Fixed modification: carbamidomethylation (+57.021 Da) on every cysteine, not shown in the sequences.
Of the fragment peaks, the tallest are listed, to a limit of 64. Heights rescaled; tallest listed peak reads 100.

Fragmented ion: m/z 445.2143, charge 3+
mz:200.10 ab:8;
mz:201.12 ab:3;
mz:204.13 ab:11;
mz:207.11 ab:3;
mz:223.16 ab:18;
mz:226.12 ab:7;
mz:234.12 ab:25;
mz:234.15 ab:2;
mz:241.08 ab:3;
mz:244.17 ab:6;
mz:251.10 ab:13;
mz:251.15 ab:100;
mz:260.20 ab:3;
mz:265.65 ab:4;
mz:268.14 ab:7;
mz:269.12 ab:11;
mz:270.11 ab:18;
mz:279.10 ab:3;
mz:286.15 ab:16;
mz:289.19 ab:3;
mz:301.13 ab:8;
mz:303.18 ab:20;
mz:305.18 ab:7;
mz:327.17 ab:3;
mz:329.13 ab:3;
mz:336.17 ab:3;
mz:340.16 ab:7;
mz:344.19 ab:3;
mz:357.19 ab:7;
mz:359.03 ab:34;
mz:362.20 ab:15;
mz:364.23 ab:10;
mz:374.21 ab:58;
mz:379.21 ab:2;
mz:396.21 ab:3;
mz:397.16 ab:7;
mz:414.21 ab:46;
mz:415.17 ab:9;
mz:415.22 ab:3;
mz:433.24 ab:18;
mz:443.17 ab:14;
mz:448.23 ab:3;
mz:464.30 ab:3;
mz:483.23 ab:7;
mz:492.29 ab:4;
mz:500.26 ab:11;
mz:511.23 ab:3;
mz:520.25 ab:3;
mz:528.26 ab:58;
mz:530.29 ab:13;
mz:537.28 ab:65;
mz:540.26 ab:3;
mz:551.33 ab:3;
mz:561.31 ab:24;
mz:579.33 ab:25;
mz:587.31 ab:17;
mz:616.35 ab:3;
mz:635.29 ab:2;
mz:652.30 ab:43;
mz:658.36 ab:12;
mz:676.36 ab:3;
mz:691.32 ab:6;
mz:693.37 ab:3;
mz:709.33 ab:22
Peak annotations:
303.18 y2
374.21 y3
537.28 y4
652.30 y5
709.33 y6
251.15 b2
414.21 b3
528.26 b4
286.15 y2-NH3
357.19 y3-NH3
520.25 y4-NH3
691.32 y6-H2O
396.21 b3-H2O
511.23 b4-NH3
223.16 a2
500.26 a4
200.10 internal AQ
251.10 internal DY-CO
269.12 internal NPG
270.11 internal PGD
279.10 internal DY
301.13 internal HY
415.17 internal HYN
ID: LHYNPGDYAQR - 99%
PTMs: none
Calculated mass: 1332.6211 Da
Share of listed intensity explained: 62%
Another precursor seems to contribute: LHLGASPAGPAGTGK [z=3] - y2 204.13, y3 305.18, y4 362.20, b3 364.23, y5 433.24, b5 492.29, y6 530.29, b6 579.33, y7 587.31

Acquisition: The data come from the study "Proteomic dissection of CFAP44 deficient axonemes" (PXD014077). Sample from Leishmania mexicana MHOM/GT/2001/U1103. The sample: strain: MHOM/GT/2001/U1103 Cas9 T7; material: flagellar skeletons (axonemes) of promastigotes; genotype: parental (Cas9 T7); extract: detergent- and salt-insoluble flagellar skeleton fraction. The proteins underwent trypsin digestion. Mass spectrometer Q Exactive, fragmentation HCD.